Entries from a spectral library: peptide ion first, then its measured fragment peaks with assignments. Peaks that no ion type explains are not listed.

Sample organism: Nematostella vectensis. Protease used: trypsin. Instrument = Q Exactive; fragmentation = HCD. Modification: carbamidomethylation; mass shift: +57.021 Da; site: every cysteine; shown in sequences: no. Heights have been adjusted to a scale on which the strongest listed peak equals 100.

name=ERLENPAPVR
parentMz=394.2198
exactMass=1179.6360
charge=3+
# Mass,I,ion
84.045,6,E-H2O immonium
86.097,65,L/I immonium
87.056,5,N immonium
102.055,7,a1
141.102,7,int(PA-CO)
158.092,3,y1-NH3
169.097,2,int(PA)
169.133,5,int(PV-CO)
175.119,29,y1
186.123,7,y3++
197.128,3,int(PV)
270.168,7,y5++
274.187,3,y2
286.149,2,b2
321.663,7,b5++
353.230,3,y3-H2O
354.215,3,y3-NH3
361.675,2,b6-NH3++
370.188,2,b6++
371.240,100,y3
381.221,2,b3-H2O
383.201,2,y7-NH3++
399.239,2,b3
442.276,9,y4
500.282,9,a4
528.278,7,b4
539.329,7,y5
624.312,6,b5-H2O
625.293,5,b5-NH3
642.320,81,b5
$$$$
Confidence: firm